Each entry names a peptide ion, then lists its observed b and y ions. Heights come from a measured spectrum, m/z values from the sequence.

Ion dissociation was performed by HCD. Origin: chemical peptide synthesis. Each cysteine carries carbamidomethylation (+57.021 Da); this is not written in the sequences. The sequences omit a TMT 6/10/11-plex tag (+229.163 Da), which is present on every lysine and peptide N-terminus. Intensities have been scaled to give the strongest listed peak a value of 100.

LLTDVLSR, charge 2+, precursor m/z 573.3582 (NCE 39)
175.119	39	y1
262.151	6	y2
343.254	31	b1
375.235	4	y3
456.338	14	b2
474.303	82	y4
557.386	8	b3
589.330	5	y5
672.413	100	b4
690.378	13	y6
771.481	38	b5
803.462	26	y7
884.565	15	b6
971.597	9	b7

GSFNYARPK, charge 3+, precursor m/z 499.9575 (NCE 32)
237.168	17	y2++
287.192	3	b1
315.218	2	y3++
350.737	4	y4++
374.224	5	b2
376.276	16	y1
432.269	6	y5++
473.328	100	y2
489.290	2	y6++
513.272	40	b7++
521.292	14	b3
561.798	4	b8++
562.824	5	y7++
606.340	7	y8++
635.335	59	b4
798.398	12	b5
869.435	7	b6

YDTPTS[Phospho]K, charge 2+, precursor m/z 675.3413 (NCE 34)
376.276	43	y1
393.234	25	b1
508.260	100	b2
609.308	47	b3
741.375	5	y4
807.409	6	b5